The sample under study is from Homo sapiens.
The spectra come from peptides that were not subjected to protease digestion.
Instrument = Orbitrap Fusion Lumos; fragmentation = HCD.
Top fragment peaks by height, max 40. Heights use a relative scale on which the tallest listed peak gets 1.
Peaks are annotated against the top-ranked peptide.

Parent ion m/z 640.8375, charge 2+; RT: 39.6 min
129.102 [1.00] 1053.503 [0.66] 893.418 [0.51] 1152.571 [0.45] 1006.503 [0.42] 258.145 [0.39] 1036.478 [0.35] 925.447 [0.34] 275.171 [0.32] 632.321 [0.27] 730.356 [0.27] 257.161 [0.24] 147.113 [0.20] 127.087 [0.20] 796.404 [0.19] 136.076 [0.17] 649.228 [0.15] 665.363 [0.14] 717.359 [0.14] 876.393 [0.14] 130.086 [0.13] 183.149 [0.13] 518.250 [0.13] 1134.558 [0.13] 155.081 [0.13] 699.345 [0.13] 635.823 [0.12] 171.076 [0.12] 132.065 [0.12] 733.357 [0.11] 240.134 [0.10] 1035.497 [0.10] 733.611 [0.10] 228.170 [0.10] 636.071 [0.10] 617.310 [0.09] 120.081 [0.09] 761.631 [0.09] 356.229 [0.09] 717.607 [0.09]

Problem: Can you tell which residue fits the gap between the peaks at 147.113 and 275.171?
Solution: Measured gap 128.058 versus residue mass 128.059: a match to glutamine (Q).

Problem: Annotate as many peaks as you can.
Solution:
129.10	y1-H2O
130.09	y1-NH3
136.08	Y immonium
147.11	y1
228.17	b2
257.16	y2-H2O
258.15	y2-NH3
275.17	y2
356.23	b3
518.25	y8-H2O 2+
632.32	prec-NH3 2+
665.36	y5
730.36	b6
796.40	y6
876.39	b7-NH3
893.42	b7
925.45	y7
1006.50	b8
1035.50	y8-H2O
1036.48	y8-NH3
1053.50	y8
1134.56	b9
1152.57	y9

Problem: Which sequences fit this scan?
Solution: KVQEMNYIQK - very high, 99%

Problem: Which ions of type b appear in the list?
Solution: b2, b3, b6, b7, b8 and b9.

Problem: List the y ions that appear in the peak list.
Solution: y1, y2, y5, y6, y7, y8 and y9.

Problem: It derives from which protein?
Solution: Long-chain-fatty-acid--CoA ligase 4 (ACSL4, O60488), residues 388 to 397.

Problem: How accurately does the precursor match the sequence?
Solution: Referenced to the computed m/z of 640.8370, the error is +0.8 ppm.